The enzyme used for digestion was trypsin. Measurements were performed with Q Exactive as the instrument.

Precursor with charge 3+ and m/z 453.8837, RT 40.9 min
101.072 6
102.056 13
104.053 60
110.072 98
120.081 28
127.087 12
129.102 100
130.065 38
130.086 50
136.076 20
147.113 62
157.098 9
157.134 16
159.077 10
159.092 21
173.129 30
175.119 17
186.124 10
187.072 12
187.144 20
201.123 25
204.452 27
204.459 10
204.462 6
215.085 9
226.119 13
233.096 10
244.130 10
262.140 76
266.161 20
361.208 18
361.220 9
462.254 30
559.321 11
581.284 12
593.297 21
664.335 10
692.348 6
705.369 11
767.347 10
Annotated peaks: immonium E (102.06), immonium M (104.05), immonium H (110.07), y1-H2O (129.10), y1-NH3 (130.09), y1 (147.11), internal DA-CO (159.08), immonium W (159.09), internal TV-CO (173.13), internal DA (187.07), internal TV (201.12), internal MT-H2O (215.09), internal MT (233.10), y2-H2O (244.13), y2 (262.14), b2 (266.16), y3 (361.21), y4 (462.25), b4 (581.28), y5 (593.30), y6 (664.34), b6 (767.35)
Hits:
1. HKWEDAMTVDK (confidence 99%)
Formula: C59H90N16O19S; Calculated mass: 1358.6289 Da; Precursor error: +0.3 ppm; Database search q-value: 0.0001; Precursor neutral mass: 1358.629 Da